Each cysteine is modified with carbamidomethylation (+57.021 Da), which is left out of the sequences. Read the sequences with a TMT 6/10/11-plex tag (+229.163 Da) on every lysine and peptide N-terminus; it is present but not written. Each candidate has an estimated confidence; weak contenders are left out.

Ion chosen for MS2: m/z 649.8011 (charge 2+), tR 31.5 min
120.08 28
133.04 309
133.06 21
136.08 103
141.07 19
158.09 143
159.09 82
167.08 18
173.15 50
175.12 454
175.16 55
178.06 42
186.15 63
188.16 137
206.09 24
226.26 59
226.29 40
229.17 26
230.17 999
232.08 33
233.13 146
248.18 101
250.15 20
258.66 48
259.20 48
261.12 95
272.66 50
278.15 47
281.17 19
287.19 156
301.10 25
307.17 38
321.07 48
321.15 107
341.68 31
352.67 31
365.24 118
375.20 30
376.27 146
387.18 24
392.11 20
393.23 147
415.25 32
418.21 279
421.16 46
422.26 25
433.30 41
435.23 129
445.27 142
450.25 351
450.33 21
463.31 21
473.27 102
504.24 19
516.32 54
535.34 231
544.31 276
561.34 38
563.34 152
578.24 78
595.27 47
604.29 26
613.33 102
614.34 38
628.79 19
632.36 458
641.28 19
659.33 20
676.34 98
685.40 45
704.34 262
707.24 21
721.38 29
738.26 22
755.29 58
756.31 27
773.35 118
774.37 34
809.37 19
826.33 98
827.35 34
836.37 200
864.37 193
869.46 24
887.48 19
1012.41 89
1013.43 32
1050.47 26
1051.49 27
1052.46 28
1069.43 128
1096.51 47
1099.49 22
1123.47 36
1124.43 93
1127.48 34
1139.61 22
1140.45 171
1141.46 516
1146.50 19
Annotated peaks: 175.12 is y1, 435.23 is y3, 755.29 is y5, 826.33 is y6, 1012.41 is y7, 287.19 is b1, 473.27 is b2, 544.31 is b3, 704.34 is b4, 864.37 is b5, 158.09 is y1-NH3, 321.15 is y2-NH3, 418.21 is y3-NH3, 578.24 is y4-NH3, 738.26 is y5-NH3, 259.20 is a1, 445.27 is a2, 516.32 is a3, 676.34 is a4, 836.37 is a5, 392.11 is int(ACC), 421.16 is int(CPY), 133.04 is Imm-C(cam), 136.08 is Imm-Y, 159.09 is Imm-W, 230.17 is cleaved tag
Likeliest peptide: GWACCPYR (0.99)
Modifications: only the fixed ones | Intensity explained: 48% | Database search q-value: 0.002 | From protein: Progranulin (GRN, P28799) | Organism: Homo sapiens

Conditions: Sample origin: Homo sapiens. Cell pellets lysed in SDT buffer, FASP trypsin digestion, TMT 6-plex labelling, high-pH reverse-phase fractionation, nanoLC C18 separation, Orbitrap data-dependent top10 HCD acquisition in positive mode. The sample: strain: SaOS-2; material: osteosarcoma cells; tmt mix: MST4 overexpression and empty vector control, three replicates each. Protease used: trypsin. These are HCD spectra acquired on Orbitrap Fusion.